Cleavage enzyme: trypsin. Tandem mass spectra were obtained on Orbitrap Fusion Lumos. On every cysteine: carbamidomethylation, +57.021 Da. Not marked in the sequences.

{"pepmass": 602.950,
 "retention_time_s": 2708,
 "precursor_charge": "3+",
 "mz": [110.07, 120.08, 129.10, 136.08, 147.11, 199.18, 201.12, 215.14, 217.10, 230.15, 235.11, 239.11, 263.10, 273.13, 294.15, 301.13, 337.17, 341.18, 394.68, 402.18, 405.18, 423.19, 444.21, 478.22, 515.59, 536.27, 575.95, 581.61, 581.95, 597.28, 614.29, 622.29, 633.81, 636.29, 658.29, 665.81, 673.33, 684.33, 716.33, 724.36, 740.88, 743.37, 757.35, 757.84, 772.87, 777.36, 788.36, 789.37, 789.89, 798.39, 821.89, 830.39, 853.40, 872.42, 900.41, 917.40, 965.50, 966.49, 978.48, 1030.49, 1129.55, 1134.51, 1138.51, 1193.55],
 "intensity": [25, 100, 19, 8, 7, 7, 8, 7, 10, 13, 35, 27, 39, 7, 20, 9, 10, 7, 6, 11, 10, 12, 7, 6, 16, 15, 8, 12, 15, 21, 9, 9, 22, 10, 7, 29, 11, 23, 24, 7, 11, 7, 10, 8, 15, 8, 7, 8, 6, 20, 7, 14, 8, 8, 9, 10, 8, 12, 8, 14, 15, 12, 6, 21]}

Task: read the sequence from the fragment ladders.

Precursor (3+) at m/z 602.950: neutral mass 1805.828 Da.

y-ion ladder, read starting at the C-terminus, from H2O plus a proton (19.018):
y1 147.11: +128.09 = K
y2 294.15: +147.04 = M(+15.99)
y3 423.19: +129.04 = E
y4 536.27: +113.08 = L/I
y5 673.33: +137.06 = H
y6 788.36: +115.03 = D
y7 917.40: +129.04 = E
y8 1030.49: +113.09 = L/I
y9 1193.55: +163.06 = Y
Gap between the last y ion and the whole peptide (MH+): 613.29 = a gap that this step does not resolve

b series (read from the N-terminus; start 1.007, a proton):
b2 263.10: +262.09 = a gap that could be D + F, or M + M
b? 614.29: +351.19 = a gap that this step does not resolve
b? 777.36: +163.07 = Y
b? 1134.51: +357.15 = a gap that this step does not resolve

The steps fix {262.09}{351.19}YLEDHLEM[Oxidation]K, where a mass stands for residues that they leave open. L = Leu or Ile.

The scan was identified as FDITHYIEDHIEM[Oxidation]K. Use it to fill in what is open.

- FD: calculated 262.095, observed 262.09
- ITH: calculated 351.191, observed 351.19
Whole peptide: calculated 1805.829 Da, measured 1805.828.

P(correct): 99%
Annotated peaks: 120.08: F immonium, 263.10: b2, 235.11: a2, 665.81: y10++, 239.11: int TH, 110.07: H immonium, 716.33: y11++, 684.33: y11-CH4SO++, 633.81: y10-CH4SO++, 597.28: y9++, 1193.55: y9, 798.39: y13-CH4SO++, 294.15: y2, 129.10: y1-H2O, 515.59: y12+++, 1129.55: y9-CH4SO, 581.95: precursor-CH4SO+++ iso1, 536.27: y4, 772.87: y12++, 830.39: y13++, 1030.49: y8, 230.15: y2-CH4SO, 966.49: y8-CH4SO, 1134.51: b9, 423.19: y3, 581.61: precursor-CH4SO+++, 740.88: y12-CH4SO++, 673.33: y5, 402.18: int THY, 636.29: b10++, 917.40: y7, 405.18: y3-H2O, 757.35: b12++, 337.17: y5++, 614.29: b5, 301.13: int HY, 777.36: b6, 853.40: y7-CH4SO, 136.08: Y immonium, 147.11: y1, 215.14: int IT, 788.36: y6, 724.36: y6-CH4SO, 273.13: int HY-CO, 394.68: y6++